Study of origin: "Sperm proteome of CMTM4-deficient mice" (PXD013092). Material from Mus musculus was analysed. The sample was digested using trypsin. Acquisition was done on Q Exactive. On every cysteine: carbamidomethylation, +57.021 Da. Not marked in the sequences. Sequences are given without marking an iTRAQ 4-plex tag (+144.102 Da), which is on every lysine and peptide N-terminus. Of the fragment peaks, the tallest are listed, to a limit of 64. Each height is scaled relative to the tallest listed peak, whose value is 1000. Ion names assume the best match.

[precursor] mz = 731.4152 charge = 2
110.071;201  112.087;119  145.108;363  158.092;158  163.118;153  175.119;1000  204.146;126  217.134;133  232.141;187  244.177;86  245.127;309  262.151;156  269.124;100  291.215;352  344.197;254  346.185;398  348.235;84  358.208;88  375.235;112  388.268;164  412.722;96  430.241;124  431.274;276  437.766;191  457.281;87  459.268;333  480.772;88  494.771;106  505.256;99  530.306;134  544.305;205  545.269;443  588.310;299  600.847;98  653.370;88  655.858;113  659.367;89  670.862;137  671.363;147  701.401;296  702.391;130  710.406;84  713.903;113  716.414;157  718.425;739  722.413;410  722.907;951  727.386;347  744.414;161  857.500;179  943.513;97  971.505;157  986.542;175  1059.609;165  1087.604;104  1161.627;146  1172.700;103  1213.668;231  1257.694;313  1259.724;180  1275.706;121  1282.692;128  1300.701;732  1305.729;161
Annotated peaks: 112.087 [imm(R-NH3)], 145.108 [whole tag], 158.092 [y1-NH3], 175.119 [y1], 204.146 [a1], 232.141 [b1], 245.127 [y2-NH3], 262.151 [y2], 344.197 [int. PFV], 346.185 [b3], 358.208 [y3-NH3], 375.235 [y3], 412.722 [b7-NH3^2+], 431.274 [a4], 437.766 [y7^2+], 457.281 [y4-NH3], 459.268 [b4], 494.771 [b8^2+], 544.305 [b9^2+], 588.310 [b5], 600.847 [b10^2+], 701.401 [y6-NH3], 716.414 [a6], 718.425 [y6], 722.413 [precursor-H2O^2+], 722.907 [precursor-NH3^2+], 727.386 [b6-NH3], 744.414 [b6], 857.500 [y7-NH3], 971.505 [b8-NH3], 986.542 [y8-NH3], 1059.609 [a9], 1087.604 [b9], 1213.668 [y11-NH3]
Candidates:
  SGGIERPFVLSR	firm, 99%
Elemental formula: C62[13C]3H108N19[15N]O18
Intensity explained: 64%
Cleavages seen: 9 of 11
Species: Mus musculus